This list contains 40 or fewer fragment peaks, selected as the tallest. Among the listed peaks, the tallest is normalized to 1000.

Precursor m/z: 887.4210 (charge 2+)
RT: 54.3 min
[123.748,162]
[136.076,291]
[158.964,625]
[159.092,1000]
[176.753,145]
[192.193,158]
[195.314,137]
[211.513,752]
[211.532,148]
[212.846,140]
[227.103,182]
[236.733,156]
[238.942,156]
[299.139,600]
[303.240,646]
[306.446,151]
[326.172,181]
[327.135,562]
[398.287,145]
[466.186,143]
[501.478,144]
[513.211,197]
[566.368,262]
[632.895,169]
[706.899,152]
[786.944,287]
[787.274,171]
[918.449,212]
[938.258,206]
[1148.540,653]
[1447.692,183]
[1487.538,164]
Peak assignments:
918.449 y8
1148.540 y10
1447.692 y12
327.135 b2
513.211 b3
299.139 a2
136.076 immonium Y
159.092 immonium W
Top candidate: YYWLTESEQDLQAK, fairly confident
Modified residues: none; Chemical formula: C81H116N18O27; Theoretical neutral mass: 1772.8257 Da; Precursor error: +1.0 ppm; Intensity explained: 40%; Bond coverage: 4 of 13; Organism: Synechocystis sp.

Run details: The sample was taken from Synechocystis sp. PCC 6803. The sample: strain: FLAG-ChlG/ΔchlG/ΔhliC; genotype: FLAG-tagged ChlG, chlG deletion, hliC knockout; material: thylakoid membranes; treatment: high light (300 µmol photons m-2 s-1); time: 2 h high light; medium: BG11; extract: anti-FLAG pulldown of FLAG-ChlG complexes. Digestion protease: trypsin. Acquisition was done on Q Exactive HF.